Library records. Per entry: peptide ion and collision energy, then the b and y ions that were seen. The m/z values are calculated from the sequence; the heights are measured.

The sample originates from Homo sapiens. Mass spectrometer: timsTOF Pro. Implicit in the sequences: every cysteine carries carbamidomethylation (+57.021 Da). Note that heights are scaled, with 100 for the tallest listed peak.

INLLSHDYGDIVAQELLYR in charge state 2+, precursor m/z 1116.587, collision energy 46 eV
228.13	100 = b2
341.22	63 = b3
451.27	59 = y3
454.30	43 = b4
541.33	9 = b5
564.35	31 = y4
678.39	66 = b6
693.39	38 = y5
793.42	19 = b7
821.45	36 = y6
892.49	40 = y7
956.48	35 = b8
991.56	32 = y8
1104.64	34 = y9
1128.53	76 = b10
1219.67	37 = y10
1241.62	42 = b11
1276.69	24 = y11
1539.78	9 = b14
1554.78	32 = y13
1691.84	19 = y14

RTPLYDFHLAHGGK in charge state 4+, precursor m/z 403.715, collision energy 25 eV
261.16	78 = y3
355.21	66 = b3
398.21	75 = y4
433.74	61 = y8²⁺
468.29	100 = b4
469.25	50 = y5
491.25	62 = y9²⁺
572.78	39 = y10²⁺
582.34	56 = y6
631.36	34 = b5
719.39	48 = y7
746.38	37 = b6
866.46	48 = y8
893.45	62 = b7
981.49	19 = y9

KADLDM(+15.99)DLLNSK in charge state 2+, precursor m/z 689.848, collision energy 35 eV
234.14	52 = y2
315.17	86 = b3
348.19	100 = y3
428.25	87 = b4
461.27	51 = y4
543.28	92 = b5
574.36	60 = y5
689.38	43 = y6
690.31	52 = b6
805.34	45 = b7
836.42	15 = y7
918.42	52 = b8
951.45	41 = y8
1031.51	27 = b9
1064.53	22 = y9
1145.55	22 = b10
1179.56	17 = y10
1250.59	75 = y11

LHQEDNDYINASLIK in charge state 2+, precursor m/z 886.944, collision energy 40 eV
251.15	66 = b2
373.28	100 = y3
379.21	16 = b3
460.31	33 = y4
508.25	29 = b4
531.35	40 = y5
623.28	37 = b5
645.39	44 = y6
758.48	8 = y7
852.35	58 = b7
921.54	28 = y8
1015.41	32 = b8
1128.50	18 = b9
1150.61	9 = y10
1513.69	18 = b13
1522.74	31 = y13

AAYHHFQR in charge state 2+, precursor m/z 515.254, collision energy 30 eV
303.18	77 = y2
450.25	75 = y3
580.26	45 = b5
587.30	100 = y4
724.36	17 = y5
727.33	42 = b6
887.43	46 = y6

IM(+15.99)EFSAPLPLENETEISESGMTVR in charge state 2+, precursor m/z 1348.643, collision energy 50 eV
390.17	100 = b3
537.24	63 = b4
650.33	37 = y6
695.31	37 = b6
779.37	98 = y7
866.40	69 = y8
905.44	73 = b8
979.49	36 = y9
1002.50	75 = b9

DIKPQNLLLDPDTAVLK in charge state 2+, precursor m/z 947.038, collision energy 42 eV
229.12	38 = b2
260.20	24 = y2
357.21	56 = b3
359.27	21 = y3
430.30	35 = y4
454.27	41 = b4
531.35	43 = y5
582.32	37 = b5
696.37	65 = b6
743.43	100 = y7
809.45	9 = b7
858.46	68 = y8
922.54	45 = b8
971.54	31 = y9
1035.62	44 = b9
1084.62	36 = y10
1150.65	19 = b10
1197.71	30 = y11
1362.73	53 = b12
1536.86	35 = y14
1633.88	8 = b15

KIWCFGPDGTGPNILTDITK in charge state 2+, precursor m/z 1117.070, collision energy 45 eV
248.16	53 = y2
361.24	82 = y3
428.27	66 = b3
476.27	22 = y4
577.32	82 = y5
588.30	70 = b4
690.40	86 = y6
735.36	93 = b5
792.39	77 = b6
803.49	40 = y7
889.44	8 = b7
1004.47	90 = b8
1014.58	45 = y9
1061.49	34 = b9
1071.60	59 = y10
1162.54	45 = b10
1219.56	38 = b11
1229.67	100 = y12
1441.75	34 = y14
1498.77	8 = y15
1543.74	50 = b14
1645.84	34 = y16

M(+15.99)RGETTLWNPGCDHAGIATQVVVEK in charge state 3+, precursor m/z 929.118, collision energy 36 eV
276.16	80 = y2
375.22	44 = y3
474.29	51 = y4
490.21	85 = b4
626.36	83 = y12²⁺
683.87	76 = y13²⁺
692.30	30 = b6
873.50	56 = y8
897.94	49 = y17²⁺
900.38	100 = b16²⁺
956.93	75 = b17²⁺
991.47	10 = b8
1042.97	51 = b19²⁺
1043.61	22 = y10
1107.00	48 = b20²⁺
1156.53	30 = b21²⁺
1202.56	29 = b10
1206.07	63 = b22²⁺

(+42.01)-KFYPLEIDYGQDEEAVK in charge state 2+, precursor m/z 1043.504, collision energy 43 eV
246.18	100 = y2
317.22	74 = y3
318.18	56 = b2
481.24	48 = b3
575.30	73 = y5
578.30	52 = b4
690.33	25 = y6
691.38	35 = b5
820.42	26 = b6
875.41	56 = y8
933.51	48 = b7
1038.47	13 = y9
1048.54	73 = b8
1153.50	21 = y10
1211.60	10 = b9
1266.58	20 = y11
1268.62	47 = b10
1395.63	39 = y12
1605.76	40 = y14

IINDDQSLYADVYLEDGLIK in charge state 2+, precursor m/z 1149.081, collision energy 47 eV
227.18	45 = b2
260.20	27 = y2
341.22	44 = b3
373.28	36 = y3
430.30	34 = y4
456.25	56 = b4
545.33	32 = y5
571.27	100 = b5
674.37	70 = y6
699.33	56 = b6
786.36	53 = b7
787.46	35 = y7
899.45	94 = b8
950.52	35 = y8
1049.59	18 = y9
1062.51	14 = b9
1133.55	37 = b10
1164.61	50 = y10
1235.65	40 = y11
1248.57	32 = b11
1347.64	34 = b12
1398.72	47 = y12
1510.71	21 = b13
1511.80	15 = y13
1598.83	27 = y14

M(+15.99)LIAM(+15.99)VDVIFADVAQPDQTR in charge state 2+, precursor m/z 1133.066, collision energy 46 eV
261.13	64 = b2
374.21	67 = b3
404.23	21 = y3
445.25	40 = b4
592.28	41 = b5
616.30	78 = y5
691.35	72 = b6
744.36	29 = y6
815.40	43 = y7
905.45	45 = b8
914.47	41 = y8
1018.53	36 = b9
1029.50	10 = y9
1100.53	100 = y10
1165.60	47 = b10
1247.60	44 = y11
1360.69	61 = y12
1521.77	9 = b14
1649.83	25 = b15

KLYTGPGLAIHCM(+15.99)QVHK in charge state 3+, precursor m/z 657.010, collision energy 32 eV
242.19	17 = b2
256.15	38 = y4²⁺
284.17	65 = y2
383.24	27 = y3
405.25	37 = b3
478.22	100 = y7²⁺
506.30	37 = b4
534.76	30 = y8²⁺
563.32	27 = b5
576.33	36 = b11²⁺
656.35	53 = b12²⁺
658.33	14 = y5
703.86	36 = y12²⁺
717.39	49 = b7
732.37	73 = y13²⁺
782.89	27 = y14²⁺
793.89	27 = b14²⁺
818.36	14 = y6
830.48	24 = b8
843.43	23 = b15²⁺
864.42	64 = y15²⁺
901.51	7 = b9
911.96	37 = b16²⁺
920.96	38 = y16²⁺
955.42	30 = y7
1014.60	32 = b10
1068.51	13 = y8
1139.54	34 = y9
1151.66	15 = b11

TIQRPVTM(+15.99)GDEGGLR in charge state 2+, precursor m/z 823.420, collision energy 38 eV
215.14	84 = b2
402.25	100 = y4
499.30	68 = b4
531.29	97 = y5
695.42	11 = b6
703.34	49 = y7
951.42	45 = y9
1115.55	61 = b10
1147.54	68 = y11
1244.59	11 = b11